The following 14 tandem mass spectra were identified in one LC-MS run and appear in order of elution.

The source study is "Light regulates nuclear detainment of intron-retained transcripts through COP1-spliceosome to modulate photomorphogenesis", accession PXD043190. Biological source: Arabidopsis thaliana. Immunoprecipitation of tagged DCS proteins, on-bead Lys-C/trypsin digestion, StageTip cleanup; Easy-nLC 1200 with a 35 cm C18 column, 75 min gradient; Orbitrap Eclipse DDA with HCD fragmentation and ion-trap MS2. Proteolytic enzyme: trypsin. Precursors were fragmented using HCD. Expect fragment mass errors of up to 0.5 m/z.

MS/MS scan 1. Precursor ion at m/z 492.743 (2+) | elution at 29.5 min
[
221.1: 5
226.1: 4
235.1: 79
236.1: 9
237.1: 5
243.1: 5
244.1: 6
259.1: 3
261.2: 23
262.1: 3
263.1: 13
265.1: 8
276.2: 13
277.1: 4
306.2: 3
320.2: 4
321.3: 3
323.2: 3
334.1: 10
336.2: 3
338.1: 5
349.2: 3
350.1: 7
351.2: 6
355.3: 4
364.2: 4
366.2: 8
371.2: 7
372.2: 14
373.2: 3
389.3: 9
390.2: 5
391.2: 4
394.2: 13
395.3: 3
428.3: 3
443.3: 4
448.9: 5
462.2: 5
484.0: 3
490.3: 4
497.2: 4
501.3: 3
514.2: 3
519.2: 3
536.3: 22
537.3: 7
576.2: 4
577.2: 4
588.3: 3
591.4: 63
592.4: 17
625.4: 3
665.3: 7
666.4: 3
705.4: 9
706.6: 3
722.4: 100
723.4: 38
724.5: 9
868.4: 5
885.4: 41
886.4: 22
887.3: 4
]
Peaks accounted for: y2 261.2, y3 389.3, y4 536.3, y5 665.3, y6 722.4, y7 885.4, b2 263.1, b3 320.2, y3-H2O 371.2, y3-NH3 372.2, y4-NH3 519.2, y6-NH3 705.4, y7-NH3 868.4, a2 235.1, y3-NH3 iso1 373.2, y4 iso1 537.3, y5 iso1 666.4, y6-NH3 iso1 706.6, y6 iso1 723.4, y7 iso1 886.4
Best hit: VYGEFQNK
Certainty: firm
Monoisotopic mass: 983.4712 Da | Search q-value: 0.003 | Measured neutral mass: 983.471 Da

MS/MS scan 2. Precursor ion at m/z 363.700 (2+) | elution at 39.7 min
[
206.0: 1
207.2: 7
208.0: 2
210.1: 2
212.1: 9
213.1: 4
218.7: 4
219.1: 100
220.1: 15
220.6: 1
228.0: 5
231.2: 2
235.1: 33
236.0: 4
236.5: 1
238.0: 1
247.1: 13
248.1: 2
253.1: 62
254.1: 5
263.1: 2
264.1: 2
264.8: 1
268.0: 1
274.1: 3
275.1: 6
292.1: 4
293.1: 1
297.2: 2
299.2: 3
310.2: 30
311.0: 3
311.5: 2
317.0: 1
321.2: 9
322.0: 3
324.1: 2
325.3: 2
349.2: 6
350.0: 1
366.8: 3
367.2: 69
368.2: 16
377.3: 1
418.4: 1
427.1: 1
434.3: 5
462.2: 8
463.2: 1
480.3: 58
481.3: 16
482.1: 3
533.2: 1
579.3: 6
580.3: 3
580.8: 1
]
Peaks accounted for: y2 253.1, y3 310.2, y4 367.2, y5 480.3, y6 579.3, b2 247.1, y2-H2O 235.1, a2 219.1, y4 iso1 368.2, y5 iso1 481.3, y6 iso1 580.3
Best hit: FVIGGPH
Certainty: firm
Monoisotopic mass: 725.3861 Da | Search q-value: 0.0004 | Measured neutral mass: 725.385 Da

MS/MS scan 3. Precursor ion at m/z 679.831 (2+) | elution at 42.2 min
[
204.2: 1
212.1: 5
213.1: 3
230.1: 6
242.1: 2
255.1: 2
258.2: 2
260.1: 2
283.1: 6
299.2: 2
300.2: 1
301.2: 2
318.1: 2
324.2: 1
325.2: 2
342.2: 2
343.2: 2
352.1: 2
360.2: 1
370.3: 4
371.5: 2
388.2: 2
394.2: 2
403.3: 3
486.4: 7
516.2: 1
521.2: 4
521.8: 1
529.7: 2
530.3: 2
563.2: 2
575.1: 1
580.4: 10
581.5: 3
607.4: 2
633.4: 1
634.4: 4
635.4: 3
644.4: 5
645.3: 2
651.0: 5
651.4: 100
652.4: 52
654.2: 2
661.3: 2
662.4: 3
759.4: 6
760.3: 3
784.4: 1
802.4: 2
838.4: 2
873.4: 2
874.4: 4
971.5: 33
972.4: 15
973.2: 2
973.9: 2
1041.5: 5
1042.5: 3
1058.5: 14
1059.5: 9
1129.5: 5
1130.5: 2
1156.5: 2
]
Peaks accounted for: y3 403.3, y5 644.4, y6 759.4, y7 874.4, y8 971.5, y8^2 486.4, y9 1058.5, y10 1129.5, y12^2 651.4, b3 230.1, y9-NH3 1041.5, b3-H2O 212.1, b4-H2O 283.1, b5-H2O 370.3, y5 iso1 645.3, y6 iso1 760.3, y8 iso1 972.4, y9-NH3 iso1 1042.5, y9 iso1 1059.5, y10 iso1 1130.5
Best hit: GATASPDDQLRID
Certainty: firm
Monoisotopic mass: 1357.6474 Da | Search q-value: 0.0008 | Measured neutral mass: 1357.647 Da

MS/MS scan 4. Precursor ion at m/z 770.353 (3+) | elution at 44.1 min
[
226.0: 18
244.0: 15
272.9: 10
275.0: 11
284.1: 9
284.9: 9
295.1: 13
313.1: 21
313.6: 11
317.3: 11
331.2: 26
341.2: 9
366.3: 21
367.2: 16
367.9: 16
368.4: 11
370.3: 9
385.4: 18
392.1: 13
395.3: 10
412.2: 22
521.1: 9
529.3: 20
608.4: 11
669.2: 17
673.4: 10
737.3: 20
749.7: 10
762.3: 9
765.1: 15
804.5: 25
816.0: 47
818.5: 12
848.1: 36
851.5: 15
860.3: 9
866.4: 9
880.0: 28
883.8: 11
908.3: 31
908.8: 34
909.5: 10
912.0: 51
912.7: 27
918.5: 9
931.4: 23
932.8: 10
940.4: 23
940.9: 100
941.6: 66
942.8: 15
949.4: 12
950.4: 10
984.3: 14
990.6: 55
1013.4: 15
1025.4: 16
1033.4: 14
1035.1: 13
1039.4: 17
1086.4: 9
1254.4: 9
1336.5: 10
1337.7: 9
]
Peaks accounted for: y7 866.4, y8 1013.4, y11 1336.5, y11^2 669.2, y14^2 804.5, y15^2 848.1, y16^2 883.8, y17^2 912.0, y17^3 608.4, y18^2 940.9, y20^2 1033.4, b2 244.0, b3 331.2, b3-H2O 313.1, b4-H2O 412.2, b2-H2O or y3^2 226.0, y11 iso1 1337.7
Best hit: ENSVGGASGLTGEHFNSTIM[+15.9949]ER
Certainty: firm
Monoisotopic mass: 2308.0390 Da | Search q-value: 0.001 | Measured neutral mass: 2308.037 Da

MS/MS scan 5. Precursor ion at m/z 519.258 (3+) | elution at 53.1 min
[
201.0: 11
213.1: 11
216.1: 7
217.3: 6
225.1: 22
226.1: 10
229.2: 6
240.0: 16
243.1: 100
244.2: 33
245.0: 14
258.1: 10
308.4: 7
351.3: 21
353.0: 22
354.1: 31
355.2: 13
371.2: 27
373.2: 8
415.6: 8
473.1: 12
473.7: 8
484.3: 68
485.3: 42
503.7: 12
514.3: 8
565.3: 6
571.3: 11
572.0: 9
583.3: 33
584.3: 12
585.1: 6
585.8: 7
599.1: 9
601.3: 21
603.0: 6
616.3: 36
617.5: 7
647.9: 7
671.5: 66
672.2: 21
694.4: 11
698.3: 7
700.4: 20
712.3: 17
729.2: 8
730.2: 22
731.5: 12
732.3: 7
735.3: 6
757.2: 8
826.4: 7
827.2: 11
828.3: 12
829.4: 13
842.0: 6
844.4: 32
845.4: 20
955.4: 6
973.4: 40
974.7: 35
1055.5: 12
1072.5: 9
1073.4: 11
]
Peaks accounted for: y2 243.1, y3 371.2, y4 484.3, y5 583.3, y6 712.3, y9 1055.5, b4 373.2, b6 616.3, b8 844.4, b9 973.4, b10 1072.5, y2-H2O 225.1, y3-NH3 354.1, y5-H2O 565.3, y6-H2O 694.4, y11-H2O^2 647.9, b8-H2O 826.4, b9-H2O 955.4, a3 216.1, y5 iso1 584.3, b8 iso1 845.4
Best hit: SGVEKDIDEVLQSH
Certainty: firm
Monoisotopic mass: 1554.7526 Da | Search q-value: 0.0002 | Measured neutral mass: 1554.752 Da

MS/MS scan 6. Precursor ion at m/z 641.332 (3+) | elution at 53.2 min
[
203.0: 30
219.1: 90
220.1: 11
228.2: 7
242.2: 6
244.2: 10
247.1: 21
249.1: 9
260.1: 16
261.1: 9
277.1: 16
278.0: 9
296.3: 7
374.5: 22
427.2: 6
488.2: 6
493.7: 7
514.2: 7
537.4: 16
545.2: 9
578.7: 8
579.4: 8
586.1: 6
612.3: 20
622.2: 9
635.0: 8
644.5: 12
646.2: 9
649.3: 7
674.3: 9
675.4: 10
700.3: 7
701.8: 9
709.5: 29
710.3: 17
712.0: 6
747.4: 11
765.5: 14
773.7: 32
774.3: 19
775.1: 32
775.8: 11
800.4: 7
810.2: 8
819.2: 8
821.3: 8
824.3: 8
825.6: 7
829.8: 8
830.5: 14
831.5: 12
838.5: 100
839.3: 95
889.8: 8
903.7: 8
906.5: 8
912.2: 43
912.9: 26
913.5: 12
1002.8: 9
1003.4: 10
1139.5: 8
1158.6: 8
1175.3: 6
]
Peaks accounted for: y2 260.1, y4 537.4, y6 747.4, y6^2 374.5, y10 1158.6, y12^2 709.5, y13^2 773.7, y14^2 838.5, y15^2 912.2, b2 247.1, b13^2 775.1, y2-H2O 242.2, y7-H2O 830.5, b10-H2O^2 579.4, a2 219.1
Best hit: VFEEMQRPGTPLYNIK
Certainty: firm
Monoisotopic mass: 1920.9768 Da | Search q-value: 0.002 | Measured neutral mass: 1920.974 Da

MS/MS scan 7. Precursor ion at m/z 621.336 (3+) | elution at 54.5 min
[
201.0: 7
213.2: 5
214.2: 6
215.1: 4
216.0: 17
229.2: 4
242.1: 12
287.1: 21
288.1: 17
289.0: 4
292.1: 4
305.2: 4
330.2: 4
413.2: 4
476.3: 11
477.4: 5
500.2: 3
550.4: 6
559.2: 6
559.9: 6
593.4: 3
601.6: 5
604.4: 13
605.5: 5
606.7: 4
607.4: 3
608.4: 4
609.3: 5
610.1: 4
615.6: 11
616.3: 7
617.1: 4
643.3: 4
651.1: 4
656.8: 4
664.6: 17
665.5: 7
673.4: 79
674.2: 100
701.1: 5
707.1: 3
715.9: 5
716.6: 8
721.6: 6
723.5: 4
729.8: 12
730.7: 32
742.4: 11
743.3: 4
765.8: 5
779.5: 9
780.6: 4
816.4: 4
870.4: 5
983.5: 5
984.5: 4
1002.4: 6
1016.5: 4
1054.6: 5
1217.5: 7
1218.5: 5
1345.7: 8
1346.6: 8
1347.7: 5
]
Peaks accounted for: y3 305.2, b2 292.1, b4 476.3, b5 604.4, b7 816.4, b9 1016.5, b10^2 559.2, b12 1345.7, b12^2 673.4, b13^2 729.8, b14^2 779.5, y3-H2O 287.1, b12-H2O^2 664.6, b5 iso1 605.5, b12 iso1 1346.6
Best hit: KYALKPDAETLDIVNTA
Certainty: firm
Monoisotopic mass: 1860.9833 Da | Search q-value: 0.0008 | Measured neutral mass: 1860.986 Da

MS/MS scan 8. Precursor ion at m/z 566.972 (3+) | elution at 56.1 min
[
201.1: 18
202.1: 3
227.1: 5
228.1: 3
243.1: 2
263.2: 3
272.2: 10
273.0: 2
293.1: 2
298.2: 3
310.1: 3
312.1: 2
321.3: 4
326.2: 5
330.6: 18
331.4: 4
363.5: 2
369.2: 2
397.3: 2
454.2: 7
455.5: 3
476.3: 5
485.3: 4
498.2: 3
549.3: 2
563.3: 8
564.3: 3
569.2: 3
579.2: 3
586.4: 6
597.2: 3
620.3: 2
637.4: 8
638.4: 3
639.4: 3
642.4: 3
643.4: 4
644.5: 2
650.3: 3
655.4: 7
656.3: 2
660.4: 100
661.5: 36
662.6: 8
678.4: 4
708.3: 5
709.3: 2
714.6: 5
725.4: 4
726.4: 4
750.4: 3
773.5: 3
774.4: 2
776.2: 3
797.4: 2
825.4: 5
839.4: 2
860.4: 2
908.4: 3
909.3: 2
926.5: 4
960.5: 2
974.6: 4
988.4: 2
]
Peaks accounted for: y4 476.3, y5 563.3, y6 660.4, y6^2 330.6, y7 773.5, y8 860.4, y9 974.6, b2 201.1, b3 272.2, b4 369.2, b5 498.2, b7 725.4, b8 839.4, b9 926.5, y6-H2O 642.4, y6-NH3 643.4, y5 iso1 564.3, y6 iso1 661.5
Best hit: SLAPEVQNSIPSSLTR
Certainty: firm
Monoisotopic mass: 1697.8948 Da | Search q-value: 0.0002 | Measured neutral mass: 1697.894 Da

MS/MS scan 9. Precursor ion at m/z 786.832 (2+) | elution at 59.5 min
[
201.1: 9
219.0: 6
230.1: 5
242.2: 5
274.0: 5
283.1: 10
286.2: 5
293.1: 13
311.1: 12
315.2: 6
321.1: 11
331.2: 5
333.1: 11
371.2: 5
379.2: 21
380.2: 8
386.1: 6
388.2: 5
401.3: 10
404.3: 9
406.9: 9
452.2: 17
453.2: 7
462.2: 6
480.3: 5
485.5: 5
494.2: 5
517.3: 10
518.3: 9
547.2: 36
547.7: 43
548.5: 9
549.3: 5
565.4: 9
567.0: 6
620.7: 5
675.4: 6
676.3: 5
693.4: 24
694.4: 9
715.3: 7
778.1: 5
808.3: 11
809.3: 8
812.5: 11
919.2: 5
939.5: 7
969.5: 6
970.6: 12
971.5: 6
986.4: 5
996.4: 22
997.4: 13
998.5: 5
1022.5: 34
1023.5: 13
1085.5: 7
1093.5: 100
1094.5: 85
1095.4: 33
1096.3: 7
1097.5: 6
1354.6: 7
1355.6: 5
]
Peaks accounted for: y3 379.2, y4 494.2, y5 565.4, y6 693.4, y7 808.3, y8 939.5, y9 996.4, y10 1093.5, y10^2 547.2, y13 1354.6, b2 219.0, b4 333.1, b5 480.3, y6-H2O 675.4, b2-H2O 201.1, b4-H2O 315.2, b5-H2O 462.2, a5 452.2, p-H2O^2 778.1, y3 iso1 380.2, y6 iso1 694.4, y7 iso1 809.3, y9 iso1 997.4, y10 iso1 1094.5, y13 iso1 1355.6
Best hit: SMGGFPGMDQADFGR
Certainty: firm
Monoisotopic mass: 1571.6497 Da | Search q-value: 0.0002 | Measured neutral mass: 1571.649 Da

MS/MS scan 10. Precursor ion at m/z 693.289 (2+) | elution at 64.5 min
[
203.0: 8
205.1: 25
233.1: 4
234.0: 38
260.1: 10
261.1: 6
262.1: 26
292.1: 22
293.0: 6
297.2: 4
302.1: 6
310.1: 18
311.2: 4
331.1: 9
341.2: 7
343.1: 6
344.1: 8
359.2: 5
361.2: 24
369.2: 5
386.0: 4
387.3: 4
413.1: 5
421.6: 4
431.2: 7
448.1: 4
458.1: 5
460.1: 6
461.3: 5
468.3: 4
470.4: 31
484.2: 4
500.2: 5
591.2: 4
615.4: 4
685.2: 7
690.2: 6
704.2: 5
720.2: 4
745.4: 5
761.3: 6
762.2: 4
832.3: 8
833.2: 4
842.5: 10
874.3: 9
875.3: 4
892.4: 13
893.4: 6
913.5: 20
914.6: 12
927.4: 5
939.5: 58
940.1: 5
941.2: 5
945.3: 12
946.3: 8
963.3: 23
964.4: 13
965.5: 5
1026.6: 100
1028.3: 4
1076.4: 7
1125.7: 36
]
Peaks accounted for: y3 310.1, b2 203.0, b3 260.1, b4 331.1, b6 591.2, b7 720.2, b9 892.4, b10 963.3, b11 1076.4, y3-H2O 292.1, b9-H2O 874.3, b10-H2O 945.3, b9-H2O iso1 875.3, b9 iso1 893.4, b10-H2O iso1 946.3, b10 iso1 964.4
Best hit: AMGAMEEGDAIFGS
Certainty: good
Monoisotopic mass: 1384.5639 Da | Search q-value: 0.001 | Measured neutral mass: 1384.563 Da

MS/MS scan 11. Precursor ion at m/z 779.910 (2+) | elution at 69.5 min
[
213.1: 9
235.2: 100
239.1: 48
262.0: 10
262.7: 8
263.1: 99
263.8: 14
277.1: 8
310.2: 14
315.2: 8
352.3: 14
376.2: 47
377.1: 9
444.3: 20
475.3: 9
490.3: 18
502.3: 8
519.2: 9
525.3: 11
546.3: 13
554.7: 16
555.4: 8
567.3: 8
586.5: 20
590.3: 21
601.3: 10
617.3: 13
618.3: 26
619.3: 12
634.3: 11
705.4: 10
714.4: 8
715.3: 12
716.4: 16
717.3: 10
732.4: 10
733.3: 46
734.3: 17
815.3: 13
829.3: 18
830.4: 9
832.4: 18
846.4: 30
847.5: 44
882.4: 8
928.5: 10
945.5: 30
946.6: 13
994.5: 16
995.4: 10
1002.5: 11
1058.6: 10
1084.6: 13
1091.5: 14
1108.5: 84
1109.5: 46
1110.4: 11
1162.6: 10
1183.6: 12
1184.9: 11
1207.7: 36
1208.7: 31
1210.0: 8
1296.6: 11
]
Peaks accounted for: y2 239.1, y3 352.3, y9 1084.6, y10 1183.6, y11 1296.6, b2 263.1, b3 376.2, b4 475.3, b5 590.3, b7 847.5, b8 994.5, b9 1108.5, b10 1207.7, b9-NH3 1091.5, a2 235.2, b3 iso1 377.1, b8 iso1 995.4, b9 iso1 1109.5, b10 iso1 1208.7
Best hit: VYLVDKEFNVIGY
Certainty: firm
Monoisotopic mass: 1557.8079 Da | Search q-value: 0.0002 | Measured neutral mass: 1557.805 Da

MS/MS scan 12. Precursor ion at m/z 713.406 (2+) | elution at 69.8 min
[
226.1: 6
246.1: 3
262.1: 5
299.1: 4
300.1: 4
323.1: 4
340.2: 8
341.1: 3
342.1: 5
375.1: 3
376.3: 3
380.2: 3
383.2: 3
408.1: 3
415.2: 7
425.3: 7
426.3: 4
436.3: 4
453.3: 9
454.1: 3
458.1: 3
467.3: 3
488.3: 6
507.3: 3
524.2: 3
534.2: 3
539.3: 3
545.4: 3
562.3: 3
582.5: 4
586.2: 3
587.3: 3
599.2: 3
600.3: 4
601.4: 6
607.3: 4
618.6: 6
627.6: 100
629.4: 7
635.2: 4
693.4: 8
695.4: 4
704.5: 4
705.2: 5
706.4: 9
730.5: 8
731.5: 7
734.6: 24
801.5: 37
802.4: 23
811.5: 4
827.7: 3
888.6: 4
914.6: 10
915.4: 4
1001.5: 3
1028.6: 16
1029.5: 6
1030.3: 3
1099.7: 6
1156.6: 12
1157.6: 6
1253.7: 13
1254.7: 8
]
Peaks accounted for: y2 262.1, y3 375.1, y4 488.3, y5 601.4, y6 730.5, y7 801.5, y8 914.6, y9 1028.6, y10 1099.7, y11 1156.6, y12 1253.7, y12^2 627.6, b5-H2O 380.2, b7-H2O 607.3, a4 299.1, y7 iso1 802.4, y8 iso1 915.4, y9 iso1 1029.5, y11 iso1 1157.6, y12 iso1 1254.7
Best hit: ATPGANIAELIISR
Certainty: firm
Monoisotopic mass: 1424.7987 Da | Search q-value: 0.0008 | Measured neutral mass: 1424.797 Da

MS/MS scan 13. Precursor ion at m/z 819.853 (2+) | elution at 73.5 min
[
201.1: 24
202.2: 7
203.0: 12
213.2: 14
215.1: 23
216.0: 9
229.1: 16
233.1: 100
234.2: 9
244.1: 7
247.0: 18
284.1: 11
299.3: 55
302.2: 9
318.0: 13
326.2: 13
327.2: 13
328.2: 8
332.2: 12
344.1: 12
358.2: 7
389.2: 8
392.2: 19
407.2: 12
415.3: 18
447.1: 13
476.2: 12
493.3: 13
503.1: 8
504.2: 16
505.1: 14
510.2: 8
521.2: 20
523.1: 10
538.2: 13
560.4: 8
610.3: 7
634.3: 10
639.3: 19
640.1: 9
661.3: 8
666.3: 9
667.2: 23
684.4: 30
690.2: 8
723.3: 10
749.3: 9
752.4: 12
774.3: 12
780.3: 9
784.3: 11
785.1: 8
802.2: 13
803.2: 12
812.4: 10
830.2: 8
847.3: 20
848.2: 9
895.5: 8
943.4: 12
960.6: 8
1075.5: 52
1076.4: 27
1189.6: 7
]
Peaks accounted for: y2 233.1, b2 327.2, b6 684.4, b7 847.3, b8 960.6, b9 1075.5, y2-H2O 215.1, y4-H2O 415.3, y6-H2O 661.3, b5-NH3 538.2, b6-H2O 666.3, b6-NH3 667.2, b8-NH3 943.4, b10-NH3 1189.6, a2 299.3, b7 iso1 848.2, b9 iso1 1076.4
Best hit: YYGGNEYIDMAETL
Certainty: good
Monoisotopic mass: 1637.6919 Da | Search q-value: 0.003 | Measured neutral mass: 1637.691 Da

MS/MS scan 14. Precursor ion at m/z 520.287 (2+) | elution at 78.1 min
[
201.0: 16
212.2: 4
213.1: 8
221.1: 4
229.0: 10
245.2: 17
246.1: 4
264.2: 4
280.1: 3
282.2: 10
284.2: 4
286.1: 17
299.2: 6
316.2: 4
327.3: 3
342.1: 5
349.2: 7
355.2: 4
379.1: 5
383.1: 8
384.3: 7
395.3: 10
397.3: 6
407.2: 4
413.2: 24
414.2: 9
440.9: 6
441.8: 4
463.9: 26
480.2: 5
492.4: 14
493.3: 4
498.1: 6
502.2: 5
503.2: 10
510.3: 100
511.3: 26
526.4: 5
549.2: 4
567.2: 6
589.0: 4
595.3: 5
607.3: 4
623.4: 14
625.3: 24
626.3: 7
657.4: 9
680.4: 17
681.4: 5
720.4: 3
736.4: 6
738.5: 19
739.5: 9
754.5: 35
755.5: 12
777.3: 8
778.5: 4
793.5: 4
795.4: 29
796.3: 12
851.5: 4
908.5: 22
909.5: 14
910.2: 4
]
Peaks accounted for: y2 245.2, y6 657.4, y7 754.5, b3 286.1, b4 383.1, b5 480.2, b7 680.4, b8 795.4, b9 908.5, y7-H2O 736.4, y8-H2O 851.5, b6-H2O 549.2, b8-H2O 777.3, a4 355.2, b7 iso1 681.4, y7 iso1 755.5, b8-H2O iso1 778.5, b8 iso1 796.3, b9 iso1 909.5
Best hit: GIDPPSLDLL
Certainty: firm
Monoisotopic mass: 1038.5597 Da | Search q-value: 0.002 | Measured neutral mass: 1038.559 Da